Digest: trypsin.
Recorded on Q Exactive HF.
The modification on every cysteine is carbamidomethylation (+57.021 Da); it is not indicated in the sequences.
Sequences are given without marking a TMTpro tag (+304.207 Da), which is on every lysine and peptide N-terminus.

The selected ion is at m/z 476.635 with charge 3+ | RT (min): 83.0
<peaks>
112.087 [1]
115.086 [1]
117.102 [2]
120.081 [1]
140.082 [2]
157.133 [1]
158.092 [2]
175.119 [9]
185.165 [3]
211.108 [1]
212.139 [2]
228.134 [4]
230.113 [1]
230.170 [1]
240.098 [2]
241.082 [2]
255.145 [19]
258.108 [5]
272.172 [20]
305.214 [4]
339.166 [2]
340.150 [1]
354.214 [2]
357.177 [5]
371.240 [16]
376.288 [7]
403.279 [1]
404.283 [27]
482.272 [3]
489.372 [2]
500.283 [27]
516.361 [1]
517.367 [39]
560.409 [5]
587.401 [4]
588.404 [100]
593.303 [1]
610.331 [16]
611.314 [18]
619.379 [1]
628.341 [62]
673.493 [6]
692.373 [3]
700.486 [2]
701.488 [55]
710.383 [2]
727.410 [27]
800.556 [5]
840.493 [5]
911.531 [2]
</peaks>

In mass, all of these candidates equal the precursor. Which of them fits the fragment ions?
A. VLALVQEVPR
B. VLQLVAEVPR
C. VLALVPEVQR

The answer is A, VLALVQEVPR.

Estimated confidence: almost certain
Annotation:
- 112.09: imm. R-NH3
- 158.09: y1-NH3+
- 175.12: y1+
- 228.13: VQ internal
- 230.11: QE-CO internal
- 240.10: QE-H2O internal
- 255.15: y2-NH3+
- 258.11: QE internal
- 272.17: y2+
- 305.21: tag ion
- 339.17: VQE-H2O internal
- 354.21: y3-NH3+
- 357.18: VQE internal
- 371.24: y3+
- 376.29: a1+
- 404.28: b1+
- 482.27: y4-H2O+
- 489.37: a2+
- 500.28: y4+
- 517.37: b2+
- 560.41: a3+
- 588.40: b3+
- 610.33: y5-H2O+
- 611.31: y5-NH3+
- 628.34: y5+
- 673.49: a4+
- 701.49: b4+
- 710.38: y6-NH3+
- 727.41: y6+
- 800.56: b5+
- 840.49: y7+
- 911.53: y8+